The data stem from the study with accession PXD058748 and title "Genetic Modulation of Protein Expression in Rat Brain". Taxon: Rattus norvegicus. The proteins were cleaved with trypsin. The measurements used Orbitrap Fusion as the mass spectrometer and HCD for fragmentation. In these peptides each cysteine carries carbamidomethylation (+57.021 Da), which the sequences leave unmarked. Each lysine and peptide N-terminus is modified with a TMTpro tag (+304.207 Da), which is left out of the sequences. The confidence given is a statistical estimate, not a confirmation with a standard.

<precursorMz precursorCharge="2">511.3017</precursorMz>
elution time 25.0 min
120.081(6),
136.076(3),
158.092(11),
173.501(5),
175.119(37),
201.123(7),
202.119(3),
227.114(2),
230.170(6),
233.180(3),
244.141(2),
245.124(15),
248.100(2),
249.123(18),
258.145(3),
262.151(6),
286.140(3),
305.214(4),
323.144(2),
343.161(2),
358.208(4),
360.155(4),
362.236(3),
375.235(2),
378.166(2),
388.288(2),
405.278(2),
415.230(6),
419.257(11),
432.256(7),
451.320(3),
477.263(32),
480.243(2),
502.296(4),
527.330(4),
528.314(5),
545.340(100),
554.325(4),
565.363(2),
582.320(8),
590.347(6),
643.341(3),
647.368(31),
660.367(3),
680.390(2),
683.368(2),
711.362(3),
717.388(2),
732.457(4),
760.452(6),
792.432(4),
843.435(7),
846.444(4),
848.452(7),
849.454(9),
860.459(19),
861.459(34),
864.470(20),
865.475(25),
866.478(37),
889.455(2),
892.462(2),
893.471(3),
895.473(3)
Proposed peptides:
1) GDLGLSR: 50%
2) GDIGLSR: 50%
Leucine and isoleucine cannot be told apart here.
Observed mass: 1020.589 Da
Annotated peaks for the first candidate: 158.092 [y(1)-NH3], 175.119 [y(1)], 201.123 [internal LS], 244.141 [y(2)-H2O], 245.124 [y(2)-NH3], 258.145 [internal GLS], 262.151 [y(2)], 286.140 [internal DLG], 305.214 [tag ion], 358.208 [y(3)-NH3], 362.236 [b(1)], 375.235 [y(3)], 415.230 [y(4)-NH3], 432.256 [y(4)], 477.263 [b(2)], 502.296 [precursor-H2O++], 527.330 [y(5)-H2O], 528.314 [y(5)-NH3], 545.340 [y(5)], 590.347 [b(3)], 643.341 [y(6)-NH3], 647.368 [b(4)], 660.367 [y(6)], 732.457 [a(5)], 760.452 [b(5)]